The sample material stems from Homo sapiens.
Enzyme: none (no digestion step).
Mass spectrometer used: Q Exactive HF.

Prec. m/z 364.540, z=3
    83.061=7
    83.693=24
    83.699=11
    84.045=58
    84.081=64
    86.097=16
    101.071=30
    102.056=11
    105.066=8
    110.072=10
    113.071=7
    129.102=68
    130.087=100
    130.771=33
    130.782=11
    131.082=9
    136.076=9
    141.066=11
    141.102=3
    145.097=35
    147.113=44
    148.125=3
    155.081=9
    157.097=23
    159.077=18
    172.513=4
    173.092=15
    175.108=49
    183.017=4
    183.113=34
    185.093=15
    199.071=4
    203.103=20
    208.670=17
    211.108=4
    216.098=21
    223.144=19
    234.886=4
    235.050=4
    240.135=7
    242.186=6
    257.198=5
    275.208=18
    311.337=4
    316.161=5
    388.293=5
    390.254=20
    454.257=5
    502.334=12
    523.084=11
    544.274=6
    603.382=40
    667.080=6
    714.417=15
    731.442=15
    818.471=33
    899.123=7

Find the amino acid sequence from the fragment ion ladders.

Since the precursor at m/z 364.540 has charge 3+, its neutral mass is 1090.598 Da.

We read the y series from the C-terminus, starting from water plus a proton (19.018):
y1 147.113: +128.095 = K
y2 275.208: +128.095 = K
y3 388.293: +113.085 = L/I
y4 502.334: +114.041 = N
y5 603.382: +101.048 = T
y6 731.442: +128.060 = Q
y7 818.471: +87.029 = S
How far from the last y ion to MH+? 273.13 = a gap (residues unknown)

What the steps support is [273.13 Da]SQTNLKK; they leave the rest open. L = Leu or Ile.

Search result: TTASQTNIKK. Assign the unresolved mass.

Gap 273.13 -> TTA (273.132)
The peptide's calculated mass is 1090.598 Da.

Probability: 0.99
Explained peaks: 84.045 -> Imm-Q-NH3, 84.081 -> Imm-K-NH3, 86.097 -> Imm-L/I, 101.071 -> Imm-Q, 129.102 -> y1-H2O, 130.087 -> y1-NH3, 147.113 -> y1, 175.108 -> a2, 185.093 -> b2-H2O, 203.103 -> b2, 257.198 -> y2-H2O, 275.208 -> y2, 388.293 -> y3, 502.334 -> y4, 603.382 -> y5, 714.417 -> y6-NH3, 731.442 -> y6, 818.471 -> y7